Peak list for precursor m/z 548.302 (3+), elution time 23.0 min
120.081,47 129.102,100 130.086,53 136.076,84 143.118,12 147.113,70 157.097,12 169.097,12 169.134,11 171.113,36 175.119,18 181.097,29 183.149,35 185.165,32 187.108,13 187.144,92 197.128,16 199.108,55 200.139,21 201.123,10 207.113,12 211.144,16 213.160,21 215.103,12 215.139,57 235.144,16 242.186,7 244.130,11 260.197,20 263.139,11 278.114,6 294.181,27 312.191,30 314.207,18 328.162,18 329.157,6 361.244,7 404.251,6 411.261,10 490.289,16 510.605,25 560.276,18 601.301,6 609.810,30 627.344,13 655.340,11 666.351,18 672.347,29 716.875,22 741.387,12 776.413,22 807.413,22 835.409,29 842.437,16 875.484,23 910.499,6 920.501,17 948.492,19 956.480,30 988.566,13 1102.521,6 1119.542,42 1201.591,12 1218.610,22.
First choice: LPTIVYNTNHETLK
Confidence in the match: near certain
Monoisotopic mass: 1641.8726 Da
Explained intensity: 49%
Bonds covered: 13 of 13
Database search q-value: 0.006
Source protein: Glyceraldehyde-3-phosphate dehydrogenase (gap, C7GDN3)
Organism: Roseburia intestinalis
Precursor neutral mass: 1641.884 Da
Residues the ladder does not order: none
Assignments:
120.081,47[n/a] 129.102,100[y1-H2O] 130.086,53[y1-NH3] 136.076,84[immonium Y] 143.118,12[n/a] 147.113,70[y1] 157.097,12[n/a] 169.097,12[n/a] 169.134,11[n/a] 171.113,36[n/a] 175.119,18[n/a] 181.097,29[n/a] 183.149,35[a2] 185.165,32[n/a] 187.108,13[n/a] 187.144,92[n/a] 197.128,16[n/a] 199.108,55[n/a] 200.139,21[n/a] 201.123,10[n/a] 207.113,12[n/a] 211.144,16[b2] 213.160,21[n/a] 215.103,12[n/a] 215.139,57[n/a] 235.144,16[n/a] 242.186,7[y2-H2O] 244.130,11[n/a] 260.197,20[y2] 263.139,11[n/a] 278.114,6[n/a] 294.181,27[b3-H2O] 312.191,30[b3] 314.207,18[int TIV] 328.162,18[n/a] 329.157,6[n/a] 361.244,7[y3] 404.251,6[n/a] 411.261,10[int PTIV] 490.289,16[y4] 510.605,25[y13 3+] 560.276,18[y9 2+] 601.301,6[y10-NH3 2+] 609.810,30[y10 2+] 627.344,13[y5] 655.340,11[n/a] 666.351,18[y11 2+] 672.347,29[n/a] 716.875,22[y12 2+] 741.387,12[y6] 776.413,22[n/a] 807.413,22[n/a] 835.409,29[n/a] 842.437,16[y7] 875.484,23[n/a] 910.499,6[n/a] 920.501,17[n/a] 948.492,19[n/a] 956.480,30[y8] 988.566,13[n/a] 1102.521,6[y9-NH3] 1119.542,42[y9] 1201.591,12[y10-NH3] 1218.610,22[y10].

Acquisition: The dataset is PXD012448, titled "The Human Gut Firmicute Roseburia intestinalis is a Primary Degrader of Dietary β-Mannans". Species of origin: Roseburia intestinalis L1-82. Sample conditions: strain: L1-82; genome: PRJNA30005; medium: YCFA with 0.5% acetylated galactoglucomannan; time: mid-exponential phase. The protease used was trypsin. The instrument was Q Exactive, and the fragmentation method was HCD.